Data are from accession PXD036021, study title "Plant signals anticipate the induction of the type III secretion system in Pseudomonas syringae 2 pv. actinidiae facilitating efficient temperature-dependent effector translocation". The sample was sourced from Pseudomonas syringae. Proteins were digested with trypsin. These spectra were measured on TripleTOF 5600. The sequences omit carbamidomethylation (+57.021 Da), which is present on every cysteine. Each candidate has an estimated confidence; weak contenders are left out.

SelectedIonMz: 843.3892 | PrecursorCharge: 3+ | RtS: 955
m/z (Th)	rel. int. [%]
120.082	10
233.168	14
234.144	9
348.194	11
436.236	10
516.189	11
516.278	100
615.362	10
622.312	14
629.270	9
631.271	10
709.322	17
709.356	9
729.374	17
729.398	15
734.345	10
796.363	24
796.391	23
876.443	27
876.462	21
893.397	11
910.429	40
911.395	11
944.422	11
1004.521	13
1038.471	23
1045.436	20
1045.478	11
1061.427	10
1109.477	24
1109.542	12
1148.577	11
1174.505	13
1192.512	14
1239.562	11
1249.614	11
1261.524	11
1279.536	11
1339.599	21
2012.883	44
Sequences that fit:
1. LPDSTDWETFSTGSQFNVPANSK (0.99)
Molecular formula: C111H162N28O40 | Monoisotopic mass: 2527.1503 Da | Error: -1.8 ppm | Matched intensity: 48% | Bonds covered: 11 of 22 | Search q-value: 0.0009 | Protein: Pyrimidine/purine nucleoside phosphorylase (ppnP, A0AAW4E8Z6) | Protein positions: 55-77 | Residues whose order the peaks leave open: L1-D6, W7-T9, G13-S14, N17-V18, P19-A20, S22-K23
What each peak is: 516.278 y5; 2012.883 b18; 876.462 y8; 1045.436 b9; 729.398 y7; 1192.512 b10; 1004.521 y9; 1174.505 b10-H2O; 516.189 internal-PDSTD; 1261.524 b11-H2O; 1279.536 b11; 348.194 y3; 1249.614 y12; 1148.577 y11; 120.082 imm(F); 234.144 y2; 629.270 b6